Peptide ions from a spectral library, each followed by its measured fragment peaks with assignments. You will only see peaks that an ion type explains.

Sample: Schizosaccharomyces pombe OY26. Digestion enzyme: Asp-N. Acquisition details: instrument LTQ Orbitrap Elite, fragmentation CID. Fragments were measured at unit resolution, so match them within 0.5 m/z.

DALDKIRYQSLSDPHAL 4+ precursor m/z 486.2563
  187.06: 3 b2
  415.31: 4 b4
  420.13: 25 y8++
  435.57: 8 b11+++
  437.30: 48 y4
  438.31: 8 y4 iso1
  552.34: 18 y5
  587.09: 71 b10-H2O++
  596.05: 100 b10++
  639.33: 59 y6
  640.31: 23 y6 iso1
  652.56: 34 b11++
  744.67: 8 b13-H2O++
Probability correct: 99%

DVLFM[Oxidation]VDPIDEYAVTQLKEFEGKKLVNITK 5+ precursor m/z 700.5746
  214.92: 2 b2
  622.25: 6 b5
  623.28: 2 b5 iso1
  659.38: 12 y17+++
  721.25: 4 b6
  722.33: 2 b6 iso1
  737.44: 26 y19+++
  818.78: 100 y21+++
  836.39: 4 b7
  837.34: 2 b7 iso1
  888.90: 54 y23+++
  933.28: 2 b8
  1046.50: 2 b9
Probability correct: 99%